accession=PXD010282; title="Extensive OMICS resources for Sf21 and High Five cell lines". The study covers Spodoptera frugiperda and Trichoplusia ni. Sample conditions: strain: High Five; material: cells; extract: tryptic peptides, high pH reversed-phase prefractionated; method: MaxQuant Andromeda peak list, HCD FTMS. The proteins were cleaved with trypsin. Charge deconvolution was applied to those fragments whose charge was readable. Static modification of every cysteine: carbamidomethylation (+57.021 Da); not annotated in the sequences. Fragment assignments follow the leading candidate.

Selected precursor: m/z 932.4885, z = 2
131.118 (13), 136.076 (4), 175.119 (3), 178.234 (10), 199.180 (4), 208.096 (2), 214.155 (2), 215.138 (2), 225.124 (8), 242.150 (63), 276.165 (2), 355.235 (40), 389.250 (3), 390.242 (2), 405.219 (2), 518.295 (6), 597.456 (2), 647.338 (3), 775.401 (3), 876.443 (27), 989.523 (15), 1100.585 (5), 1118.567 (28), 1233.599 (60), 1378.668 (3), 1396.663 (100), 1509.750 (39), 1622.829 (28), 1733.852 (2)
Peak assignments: 175.12 y1 +R, 276.17 y2 +T, 389.25 y3 +L, 518.30 y4 +E, 647.34 y5 +E, 775.40 y6 +Q, 876.44 y7 +T, 989.52 y8 +I, 1118.57 y9 +E, 1233.60 y10 +D, 1396.66 y11 +Y, 1509.75 y12 +L, 1622.83 y13 +L, 242.15 b2 +LQ, 355.24 b3 +L, 1733.85 y14-NH3, 225.12 b2-NH3, 214.16 a2, 215.14 int IT, 390.24 int LLY, 136.08 imm Y
Suggested sequence: LQLLYDEITQEELTR
Match probability: 99%
Other candidates: none in contention
Elemental formula: C82H134N20O29 | Backbone bonds with an ion: 13 of 14 | Source protein: Gametogenetin-binding protein 2-like (LOC113491730, A0A7E5V8R4) | Protein's organism: Trichoplusia ni | Residues the ladder does not order: L1-Q2